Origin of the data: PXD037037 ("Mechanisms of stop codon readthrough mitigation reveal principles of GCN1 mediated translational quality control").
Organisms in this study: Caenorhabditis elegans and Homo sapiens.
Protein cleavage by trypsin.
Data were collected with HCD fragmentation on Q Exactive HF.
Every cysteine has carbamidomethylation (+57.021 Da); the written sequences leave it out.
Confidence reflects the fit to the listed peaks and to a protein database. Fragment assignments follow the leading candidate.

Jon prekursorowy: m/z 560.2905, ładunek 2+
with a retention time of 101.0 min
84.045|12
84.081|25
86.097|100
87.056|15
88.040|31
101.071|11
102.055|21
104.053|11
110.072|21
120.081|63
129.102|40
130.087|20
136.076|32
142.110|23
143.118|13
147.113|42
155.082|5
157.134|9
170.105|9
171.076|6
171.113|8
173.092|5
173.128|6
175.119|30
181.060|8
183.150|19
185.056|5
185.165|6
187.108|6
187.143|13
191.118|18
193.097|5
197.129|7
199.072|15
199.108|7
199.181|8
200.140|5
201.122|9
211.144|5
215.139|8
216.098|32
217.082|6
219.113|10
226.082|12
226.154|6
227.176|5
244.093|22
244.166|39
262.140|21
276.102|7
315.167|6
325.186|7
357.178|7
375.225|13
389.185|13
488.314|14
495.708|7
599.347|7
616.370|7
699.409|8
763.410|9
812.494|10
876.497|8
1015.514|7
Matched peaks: 84.05: immonium E-H2O, 84.08: immonium K-NH3, 86.10: immonium L/I, 87.06: a1, 88.04: immonium D, 101.07: immonium Q, 102.06: immonium E, 104.05: immonium M, 129.10: y1-H2O, 130.09: y1-NH3, 147.11: y1, 216.10: a2, 226.08: b2-H2O, 244.09: b2, 262.14: y2, 357.18: b3, 375.23: y3, 389.19: internal LM(+15.99)Q, 488.31: y4, 599.35: y5-NH3, 616.37: y5, 699.41: y6-CH4SO, 763.41: y6, 812.49: y7-CH4SO, 876.50: y7
Top hit: NELM(+15.99)QLLDK (confidence 99%)
Molecular formula: C47H82N12O17S | Theoretical neutral mass: 1118.5642 Da | Precursor error: +2.0 ppm | Protein match: ADP-ribosylation factor-like protein 8B (arl-8, G5EDC6) | Organism: Caenorhabditis elegans | Order not shown by the fragments: N1-E2